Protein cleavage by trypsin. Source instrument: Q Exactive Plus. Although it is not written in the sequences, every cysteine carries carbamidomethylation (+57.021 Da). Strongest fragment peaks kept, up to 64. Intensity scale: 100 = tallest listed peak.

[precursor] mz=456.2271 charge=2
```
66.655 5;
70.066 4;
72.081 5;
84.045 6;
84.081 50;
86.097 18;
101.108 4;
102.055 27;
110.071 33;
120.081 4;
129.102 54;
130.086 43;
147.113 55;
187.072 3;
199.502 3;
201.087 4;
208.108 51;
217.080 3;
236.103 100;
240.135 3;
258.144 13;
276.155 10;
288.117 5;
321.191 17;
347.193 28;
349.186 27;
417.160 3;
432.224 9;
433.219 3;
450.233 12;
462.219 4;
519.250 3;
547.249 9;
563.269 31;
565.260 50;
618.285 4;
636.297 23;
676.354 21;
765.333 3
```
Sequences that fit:
#1 SSKFDAEK | secure, 99%
Modified residues: none | Explained intensity: 54% | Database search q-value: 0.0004 | Protein match: Serine/threonine-protein phosphatase PGAM5, mitochondrial (PBANKA_0715500, A0A509AI93) | Position in protein: 200-207 | Measured neutral mass: 910.440 Da
What each peak is: 147.113 [y1] | 276.155 [y2] | 347.193 [y3] | 462.219 [y4] | 450.233 [b4] | 565.260 [b5] | 636.297 [b6] | 765.333 [b7] | 129.102 [y1-H2O] | 130.086 [y1-NH3] | 258.144 [y2-H2O] | 432.224 [b4-H2O] | 547.249 [b5-H2O] | 618.285 [b6-H2O] | 84.045 [imm E-H2O] | 84.081 [imm K-NH3] | 101.108 [imm K] | 102.055 [imm E] | 120.081 [imm F]